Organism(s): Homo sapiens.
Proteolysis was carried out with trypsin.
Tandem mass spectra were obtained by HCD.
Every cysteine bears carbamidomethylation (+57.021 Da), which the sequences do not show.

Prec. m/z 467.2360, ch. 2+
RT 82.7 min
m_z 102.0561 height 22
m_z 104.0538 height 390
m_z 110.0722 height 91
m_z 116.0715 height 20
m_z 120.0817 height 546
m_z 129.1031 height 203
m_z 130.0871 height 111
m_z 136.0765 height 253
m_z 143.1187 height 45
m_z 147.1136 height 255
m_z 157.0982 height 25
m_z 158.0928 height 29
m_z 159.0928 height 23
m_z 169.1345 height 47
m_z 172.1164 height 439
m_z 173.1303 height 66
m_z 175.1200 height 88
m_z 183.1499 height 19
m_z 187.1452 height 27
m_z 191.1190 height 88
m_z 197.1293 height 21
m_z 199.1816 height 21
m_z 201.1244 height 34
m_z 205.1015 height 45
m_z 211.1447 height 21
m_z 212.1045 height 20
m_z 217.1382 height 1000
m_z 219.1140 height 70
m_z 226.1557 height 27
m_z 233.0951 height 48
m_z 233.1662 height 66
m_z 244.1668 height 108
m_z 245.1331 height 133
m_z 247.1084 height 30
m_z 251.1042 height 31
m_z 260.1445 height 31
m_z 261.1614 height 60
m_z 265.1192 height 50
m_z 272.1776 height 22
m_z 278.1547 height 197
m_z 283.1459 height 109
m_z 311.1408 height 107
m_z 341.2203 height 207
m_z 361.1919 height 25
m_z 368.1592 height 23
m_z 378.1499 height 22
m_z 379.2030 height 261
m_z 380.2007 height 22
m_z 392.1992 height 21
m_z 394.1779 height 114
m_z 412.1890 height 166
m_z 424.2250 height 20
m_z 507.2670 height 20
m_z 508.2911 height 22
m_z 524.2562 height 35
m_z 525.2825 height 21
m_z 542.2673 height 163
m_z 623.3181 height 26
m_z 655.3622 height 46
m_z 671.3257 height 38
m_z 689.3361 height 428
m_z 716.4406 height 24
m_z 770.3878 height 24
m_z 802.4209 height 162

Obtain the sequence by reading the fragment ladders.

For the precursor at m/z 467.2360 in charge state 2+, the neutral mass is 932.457 Da.

y series, read from the C-terminus, starting from water plus a proton (19.018):
y1 147.1136: +128.0958 = K
y2 278.1547: +131.0411 = M
y3 379.2030: +101.0483 = T
y4 542.2673: +163.0643 = Y
y5 689.3361: +147.0688 = F
y6 802.4209: +113.0848 = L/I
Last y -> MH+ (whole peptide): 131.04 = M

b ladder (N-terminus first), start = proton (1.007):
b2 245.1331: +244.1258 = a gap, perhaps F + P, or L/I + M
b3 392.1992: +147.0661 = F

This spectrum was matched to MLFYTMK, which has a computed mass of 932.450 Da. These steps cannot tell L from I.

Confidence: almost certain, 99%
Peak assignments:
147.1136,y1
278.1547,y2
379.2030,y3
542.2673,y4
689.3361,y5
802.4209,y6
245.1331,b2
392.1992,b3
129.1031,y1-H2O
130.0871,y1-NH3
260.1445,y2-H2O
361.1919,y3-H2O
524.2562,y4-H2O
671.3257,y5-H2O
217.1382,a2
205.1015,int(TM-CO)
233.0951,int(TM)
233.1662,int(LF-CO)
247.1084,int(YT-H2O)
261.1614,int(LF)
265.1192,int(YT)
283.1459,int(FY-CO)
311.1408,int(FY)
394.1779,int(FYT-H2O)
412.1890,int(FYT)
424.2250,int(LFY)
104.0538,imm M
120.0817,imm F
136.0765,imm Y